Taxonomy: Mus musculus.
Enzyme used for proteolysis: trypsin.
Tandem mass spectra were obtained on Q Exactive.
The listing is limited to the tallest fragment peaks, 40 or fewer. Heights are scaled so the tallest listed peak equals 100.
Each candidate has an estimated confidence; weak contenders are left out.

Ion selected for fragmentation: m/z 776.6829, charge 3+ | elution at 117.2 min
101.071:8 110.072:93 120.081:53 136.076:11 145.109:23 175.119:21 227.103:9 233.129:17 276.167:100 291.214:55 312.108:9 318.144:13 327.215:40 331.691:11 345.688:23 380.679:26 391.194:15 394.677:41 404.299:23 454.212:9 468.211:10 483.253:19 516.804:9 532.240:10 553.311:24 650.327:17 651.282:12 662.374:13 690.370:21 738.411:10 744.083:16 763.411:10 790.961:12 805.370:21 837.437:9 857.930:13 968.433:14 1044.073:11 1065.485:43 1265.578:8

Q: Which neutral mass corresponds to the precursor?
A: By the relation M = (m/z − 1.00728) × 3, M is 2327.027 Da.

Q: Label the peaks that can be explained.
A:
- imm Q, 101.071
- imm H, 110.072
- imm F, 120.081
- imm Y, 136.076
- intact tag, 145.109
- y1, 175.119
- PE internal, 227.103
- y2, 276.167
- b1, 312.108
- PYG internal, 318.144
- b2-H3PO4, 327.215
- b5-H3PO4++, 345.688
- y3, 391.194
- b5++, 394.677
- b6++, 468.211
- b7-H3PO4++, 483.253
- b7++, 532.240
- b4-H3PO4, 553.311
- b4, 651.282
- b5-H3PO4, 690.370
- y7, 805.370
- b6-H3PO4, 837.437
- y8, 968.433
- y9, 1065.485

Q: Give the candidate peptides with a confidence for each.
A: (itraq4)-S(ph)LPEHFQAEPYGLEDDTR - 0.99

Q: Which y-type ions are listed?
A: y1, y2, y3, y7, y8 and y9.

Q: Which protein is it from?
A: Splicing regulator ARVCF (Arvcf, P98203), residues 251 to 268.

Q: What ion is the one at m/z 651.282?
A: You are looking at b4 at m/z 651.282, which corresponds to the first 4 residues (SLPE), charge 1+.